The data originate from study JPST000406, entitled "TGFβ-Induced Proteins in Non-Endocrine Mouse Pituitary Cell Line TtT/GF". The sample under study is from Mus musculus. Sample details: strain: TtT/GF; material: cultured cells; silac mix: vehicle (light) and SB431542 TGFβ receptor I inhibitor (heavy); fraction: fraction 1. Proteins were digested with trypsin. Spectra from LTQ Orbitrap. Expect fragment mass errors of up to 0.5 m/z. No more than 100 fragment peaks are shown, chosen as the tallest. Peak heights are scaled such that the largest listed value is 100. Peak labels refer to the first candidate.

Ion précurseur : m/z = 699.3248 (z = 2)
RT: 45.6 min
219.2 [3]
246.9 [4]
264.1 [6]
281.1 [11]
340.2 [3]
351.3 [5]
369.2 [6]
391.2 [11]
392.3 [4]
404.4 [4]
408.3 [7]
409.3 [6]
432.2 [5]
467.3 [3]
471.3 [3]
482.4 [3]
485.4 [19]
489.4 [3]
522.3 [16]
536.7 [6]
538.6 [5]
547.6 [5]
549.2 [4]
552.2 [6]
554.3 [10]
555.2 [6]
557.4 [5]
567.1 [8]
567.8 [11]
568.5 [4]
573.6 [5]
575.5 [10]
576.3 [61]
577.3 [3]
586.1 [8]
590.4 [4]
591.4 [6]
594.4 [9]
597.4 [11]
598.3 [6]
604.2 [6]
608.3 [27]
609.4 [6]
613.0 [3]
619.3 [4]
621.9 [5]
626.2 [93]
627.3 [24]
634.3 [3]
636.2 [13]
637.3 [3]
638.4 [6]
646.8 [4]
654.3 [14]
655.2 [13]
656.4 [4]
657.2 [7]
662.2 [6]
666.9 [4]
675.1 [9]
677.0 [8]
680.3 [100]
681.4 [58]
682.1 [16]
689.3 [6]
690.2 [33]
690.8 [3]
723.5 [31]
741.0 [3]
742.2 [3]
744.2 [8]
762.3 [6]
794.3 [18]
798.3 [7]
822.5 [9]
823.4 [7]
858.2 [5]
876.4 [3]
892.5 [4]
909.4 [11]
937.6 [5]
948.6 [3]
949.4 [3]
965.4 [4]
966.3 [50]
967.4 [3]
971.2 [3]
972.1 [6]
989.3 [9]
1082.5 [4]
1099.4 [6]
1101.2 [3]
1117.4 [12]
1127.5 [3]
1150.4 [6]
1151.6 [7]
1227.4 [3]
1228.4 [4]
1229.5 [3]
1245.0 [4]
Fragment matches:
  246.9 b2
  264.1 y2-NH3
  281.1 y2
  391.2 y3-H2O
  432.2 b4
  522.3 y4
  576.3 y11^2
  586.1 b6-H2O
  604.2 b6
  619.3 y5-NH3
  636.2 y5
  637.3 y5 iso1
  657.2 b7-H2O
  675.1 b7
  690.2 precursor-H2O^2
  723.5 y6
  744.2 b8-H2O
  762.3 b8
  794.3 y7
  858.2 b9-H2O
  909.4 y8
  949.4 y9-NH3
  966.3 y9
  967.4 y9 iso1
  989.3 b10
  1099.4 b11-H2O
  1117.4 b11
  1151.6 y11
  1227.4 b12-H2O
  1228.4 b12-NH3
  1229.5 b12-NH3 iso1
Proposed sequence: DMGQGDASNLQQK(+6.02) - 99%
PTMs: a heavy SILAC label on K13
Chemical formula: C48[13C]6H90N18O23S
Precursor mass error: +0.2 ppm
Explained intensity: 36%
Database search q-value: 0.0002
Source protein: Large neutral amino acids transporter small subunit 1 (Slc7a5, Q9Z127)
Position in protein: 223-235
Taxon: Mus musculus
Precursor neutral mass: 1396.635 Da
Order not fixed by the main ion series: D1-M2, G3-Q4, Q12-K13